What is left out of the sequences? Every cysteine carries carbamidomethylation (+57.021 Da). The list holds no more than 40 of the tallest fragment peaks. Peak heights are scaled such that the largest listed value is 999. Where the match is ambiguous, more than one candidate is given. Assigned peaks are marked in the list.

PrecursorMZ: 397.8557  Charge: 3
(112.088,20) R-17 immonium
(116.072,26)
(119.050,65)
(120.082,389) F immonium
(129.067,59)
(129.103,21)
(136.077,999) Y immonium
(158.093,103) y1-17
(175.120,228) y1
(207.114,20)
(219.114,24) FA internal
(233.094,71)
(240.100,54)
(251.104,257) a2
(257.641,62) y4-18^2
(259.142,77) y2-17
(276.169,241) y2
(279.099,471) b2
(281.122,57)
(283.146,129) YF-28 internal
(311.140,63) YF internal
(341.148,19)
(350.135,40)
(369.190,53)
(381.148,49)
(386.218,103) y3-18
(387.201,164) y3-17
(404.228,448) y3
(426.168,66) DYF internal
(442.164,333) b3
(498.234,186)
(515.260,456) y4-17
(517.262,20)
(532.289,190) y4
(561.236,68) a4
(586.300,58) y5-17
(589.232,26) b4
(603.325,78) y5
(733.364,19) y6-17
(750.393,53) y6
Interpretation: YDYFAQQTR
Estimated probability: 0.99
Modifications: none | Monoisotopic mass: 1190.5356 Da | Error: +8.1 ppm | Intensity explained: 87% | Order not shown by the fragments: Y1-D2

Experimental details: Species: Homo sapiens. Enzyme: trypsin. Ions fragmented via HCD.